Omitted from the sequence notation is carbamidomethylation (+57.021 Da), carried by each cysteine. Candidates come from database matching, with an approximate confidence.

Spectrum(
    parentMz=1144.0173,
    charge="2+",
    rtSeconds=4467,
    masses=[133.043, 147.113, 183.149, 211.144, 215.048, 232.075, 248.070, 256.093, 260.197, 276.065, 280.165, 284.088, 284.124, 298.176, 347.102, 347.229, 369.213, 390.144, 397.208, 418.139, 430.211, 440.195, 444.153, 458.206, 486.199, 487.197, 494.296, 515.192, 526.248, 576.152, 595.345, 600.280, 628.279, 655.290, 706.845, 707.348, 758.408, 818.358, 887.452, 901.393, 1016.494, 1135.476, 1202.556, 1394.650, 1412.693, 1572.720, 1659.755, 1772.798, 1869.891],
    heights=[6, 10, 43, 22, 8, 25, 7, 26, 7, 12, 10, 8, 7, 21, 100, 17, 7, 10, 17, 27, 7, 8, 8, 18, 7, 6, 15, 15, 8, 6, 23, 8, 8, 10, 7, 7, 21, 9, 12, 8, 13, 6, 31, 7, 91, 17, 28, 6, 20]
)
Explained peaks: immonium C(cam) (133.043), y1 (147.113), PI-CO internal (183.149), PI internal (211.144), b2 (232.075), SC internal (248.070), y2 (260.197), CD internal (276.065), PIS-H2O internal (280.165), DAP internal (284.124), PIS internal (298.176), b3 (347.102), y3 (347.229), APIS internal (369.213), a4 (390.144), DAPI internal (397.208), b4 (418.139), CDAP internal (444.153), PISC internal (458.206), a5 (487.197), y4 (494.296), b5 (515.192), PLGEE internal (526.248), y5 (595.345), a6 (600.280), b6 (628.279), PLGEEE internal (655.290), y12++ (706.845), y12++ iso1 (707.348), y6 (758.408), y7 (887.452), y8 (1016.494), y10 (1202.556), y12 (1412.693), y13 (1572.720), y14 (1659.755), y16 (1869.891)
ID: ACDAPISCPLGEEEYTFSLK [99%]
Modified residues: only the fixed ones | Matched intensity: 87% | Bond coverage: 16 of 19 | From protein: Thrombospondin type-1 domain-containing protein 7B (THSD7B, Q9C0I4) | Protein's organism: Homo sapiens | Neutral mass: 2286.020 Da

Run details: Sample organism: Homo sapiens. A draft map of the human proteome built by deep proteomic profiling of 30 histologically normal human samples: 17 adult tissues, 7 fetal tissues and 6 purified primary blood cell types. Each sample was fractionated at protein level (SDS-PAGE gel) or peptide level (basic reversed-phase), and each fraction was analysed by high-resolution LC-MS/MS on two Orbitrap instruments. Conditions of this sample: clinical group: histologically normal; time: adult; material: retina; extract: basic reversed-phase peptide fractionation; method: basic reversed-phase fractionation, LTQ Orbitrap Elite; fraction: 07. Enzyme: trypsin. Note that fragmentation was by HCD.